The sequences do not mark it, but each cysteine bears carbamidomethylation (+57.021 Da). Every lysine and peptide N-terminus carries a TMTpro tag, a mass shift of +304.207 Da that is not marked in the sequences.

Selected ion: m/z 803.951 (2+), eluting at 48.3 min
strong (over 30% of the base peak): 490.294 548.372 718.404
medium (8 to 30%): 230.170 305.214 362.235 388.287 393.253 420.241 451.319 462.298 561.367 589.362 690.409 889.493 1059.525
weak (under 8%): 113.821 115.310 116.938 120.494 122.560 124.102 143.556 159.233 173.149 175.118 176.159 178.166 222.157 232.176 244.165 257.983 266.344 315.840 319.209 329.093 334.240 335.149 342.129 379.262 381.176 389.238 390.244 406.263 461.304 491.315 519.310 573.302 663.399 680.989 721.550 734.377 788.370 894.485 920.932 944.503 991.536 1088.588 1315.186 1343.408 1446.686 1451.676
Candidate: GQVEPEDPK
Chance of being right: 99%
PTMs: only the fixed ones | Chemical formula: C58[13C]14H117N13[15N]4O23 | Share of listed intensity explained: 65% | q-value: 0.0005 | Protein: Opioid growth factor receptor (Ogfr, Q99PG2) | Residues: 509-517 | Precursor neutral mass: 1605.887 Da
Interpreted peaks: intact tag at 305.214; a1 at 334.240; int(PED) at 342.129; b1 at 362.235; y1 at 451.319; a2 at 462.298; b2 at 490.294; y2 at 548.372; a3 at 561.367; b3 at 589.362; y3 at 663.399; a4 at 690.409; b4 at 718.404; y5 at 889.493; b6 at 944.503; b7 at 1059.525

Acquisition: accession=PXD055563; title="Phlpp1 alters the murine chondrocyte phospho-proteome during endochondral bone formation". Organism(s): Mus musculus. The sample: material: chondrocytes; extract: total protein (unenriched); fraction: 04. Proteins were digested with trypsin. Acquired on Orbitrap Fusion Lumos.